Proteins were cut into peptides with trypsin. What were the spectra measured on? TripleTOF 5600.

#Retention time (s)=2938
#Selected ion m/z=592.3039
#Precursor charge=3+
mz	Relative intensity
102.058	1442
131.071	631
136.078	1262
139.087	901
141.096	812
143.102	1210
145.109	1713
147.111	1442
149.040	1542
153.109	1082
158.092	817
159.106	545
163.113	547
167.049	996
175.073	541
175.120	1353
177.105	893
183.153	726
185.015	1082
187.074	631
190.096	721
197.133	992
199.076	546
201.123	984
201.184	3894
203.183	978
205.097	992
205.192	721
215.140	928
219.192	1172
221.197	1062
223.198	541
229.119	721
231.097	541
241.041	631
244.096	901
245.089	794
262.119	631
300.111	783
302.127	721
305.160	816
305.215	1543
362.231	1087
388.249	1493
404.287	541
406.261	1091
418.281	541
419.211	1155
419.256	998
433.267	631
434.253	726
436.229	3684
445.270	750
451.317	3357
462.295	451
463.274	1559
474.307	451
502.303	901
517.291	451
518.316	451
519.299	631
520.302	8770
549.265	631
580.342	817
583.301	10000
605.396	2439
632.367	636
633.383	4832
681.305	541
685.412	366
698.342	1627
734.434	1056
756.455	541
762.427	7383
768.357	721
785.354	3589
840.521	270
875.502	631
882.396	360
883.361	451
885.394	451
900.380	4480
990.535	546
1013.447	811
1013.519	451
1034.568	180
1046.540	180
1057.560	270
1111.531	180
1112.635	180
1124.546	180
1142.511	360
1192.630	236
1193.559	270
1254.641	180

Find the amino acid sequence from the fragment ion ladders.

At charge 3+, a precursor m/z of 592.3039 gives a neutral mass of 1773.890 Da.

y series (read from the C-terminus; start 19.018, water plus a proton):
y1 175.120: +156.102 = R
y? 436.229: +261.109 = maybe F + N; order not shown
y? 583.301: +147.072 = F
y? 785.354: +202.053 = maybe D + S; order not shown
y? 900.380: +115.026 = D
y? 1142.511: +242.131 = maybe E + L/I; order not shown
Delta mass, final y ion to intact peptide (MH+): 632.39 = a gap of unknown composition

b ladder from the N-terminus, baseline proton = 1.007:
b1 406.261: +405.254 = T with the terminal +304.21
b2 463.274: +57.013 = G
b3 520.302: +57.028 = G
b4 633.383: +113.081 = L/I
b5 762.427: +129.044 = E
b6 875.502: +113.075 = L/I
b7 990.535: +115.033 = D

Reading, N- to C-terminus: [iTRAQ8plex]-TGGLELD<202.053>F<261.109>R (unresolved stretches are given as masses). L = Leu or Ile.

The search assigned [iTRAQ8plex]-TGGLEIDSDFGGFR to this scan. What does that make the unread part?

Gap 202.053 -> SD (202.059)
Gap 261.109 -> GGF (261.111)
Total: 1773.884 Da calculated, 1773.890 Da from the precursor.

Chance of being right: 99%
Interpreted peaks: {"583.301": "y5", "520.302": "b3", "762.427": "b5", "633.383": "b4", "900.380": "y8", "436.229": "y4", "785.354": "y7", "463.274": "b2", "175.120": "y1", "419.211": "y4-17", "406.261": "b1", "734.434": "a5", "205.097": "internal FG", "201.123": "internal ID-28", "158.092": "y1-17", "305.160": "y2-17", "445.270": "b2-18", "229.119": "internal ID", "262.119": "internal FGG", "875.502": "b6", "990.535": "b7", "681.305": "y6-17", "883.361": "y8-17", "1142.511": "y10"}